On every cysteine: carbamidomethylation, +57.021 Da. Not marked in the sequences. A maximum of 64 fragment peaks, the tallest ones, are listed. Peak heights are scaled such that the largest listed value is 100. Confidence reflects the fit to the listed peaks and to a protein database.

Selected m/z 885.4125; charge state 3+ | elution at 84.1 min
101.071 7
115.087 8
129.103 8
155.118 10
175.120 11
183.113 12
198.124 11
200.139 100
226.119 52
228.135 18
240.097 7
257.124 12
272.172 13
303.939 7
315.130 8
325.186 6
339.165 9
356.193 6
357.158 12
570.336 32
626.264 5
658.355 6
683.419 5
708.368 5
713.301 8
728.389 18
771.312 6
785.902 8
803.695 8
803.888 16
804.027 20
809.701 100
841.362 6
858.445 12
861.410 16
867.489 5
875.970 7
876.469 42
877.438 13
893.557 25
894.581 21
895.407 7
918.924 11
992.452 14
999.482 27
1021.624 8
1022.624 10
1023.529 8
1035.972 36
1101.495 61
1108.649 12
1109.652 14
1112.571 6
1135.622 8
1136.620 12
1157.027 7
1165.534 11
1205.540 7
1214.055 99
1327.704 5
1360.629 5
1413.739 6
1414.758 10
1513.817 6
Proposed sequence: NIPQMSFDDTEREPEQTFSLNR
Confidence in the match: 0.90
Modifications: none
Elemental formula: C112H172N32O41S
Calculated mass: 2653.2078 Da
Precursor mass error: +2.9 ppm
Matched intensity: 48%
Backbone bonds with an ion: 9 of 21
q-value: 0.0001
Taxon: Mus musculus
Measured neutral mass: 2653.216 Da
Stretches of unproven order: N1-I2, T10-N21
Annotation:
101.071 7 Imm-Q
115.087 8 ?
129.103 8 ?
155.118 10 ?
175.120 11 y1
183.113 12 ?
198.124 11 ?
200.139 100 a2
226.119 52 ?
228.135 18 b2
240.097 7 ?
257.124 12 ?
272.172 13 ?
303.939 7 ?
315.130 8 ?
325.186 6 b3
339.165 9 ?
356.193 6 ?
357.158 12 internal-PQM
570.336 32 ?
626.264 5 ?
658.355 6 ?
683.419 5 ?
708.368 5 ?
713.301 8 ?
728.389 18 ?
771.312 6 ?
785.902 8 ?
803.695 8 ?
803.888 16 y13++
804.027 20 ?
809.701 100 y20+++
841.362 6 ?
858.445 12 ?
861.410 16 y14++
867.489 5 ?
875.970 7 ?
876.469 42 ?
877.438 13 ?
893.557 25 ?
894.581 21 ?
895.407 7 ?
918.924 11 y15++
992.452 14 y16++
999.482 27 ?
1021.624 8 ?
1022.624 10 ?
1023.529 8 ?
1035.972 36 y17++
1101.495 61 y18++
1108.649 12 ?
1109.652 14 ?
1112.571 6 ?
1135.622 8 ?
1136.620 12 ?
1157.027 7 ?
1165.534 11 y19++
1205.540 7 y20-NH3++
1214.055 99 y20++
1327.704 5 ?
1360.629 5 ?
1413.739 6 ?
1414.758 10 ?
1513.817 6 ?
Likely also present: QQVSSMSGAPLLPQGLR, 2+, precursor 884.97. Ions: 257.124 -> b2, 356.193 -> b3, 570.336 -> y5, 683.419 -> y6, 893.557 -> y8, 1021.624 -> y10, 1108.649 -> y11

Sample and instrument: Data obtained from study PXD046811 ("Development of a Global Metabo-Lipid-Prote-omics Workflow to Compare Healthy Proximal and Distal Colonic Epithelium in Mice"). The sample derives from Mus musculus. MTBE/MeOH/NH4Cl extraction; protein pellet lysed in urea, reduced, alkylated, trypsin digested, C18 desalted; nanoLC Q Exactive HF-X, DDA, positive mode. Experimental condition: genotype: wild type; health: healthy. Proteins were cut into peptides with trypsin. Fragmentation was carried out by HCD, with Q Exactive HF-X as the instrument.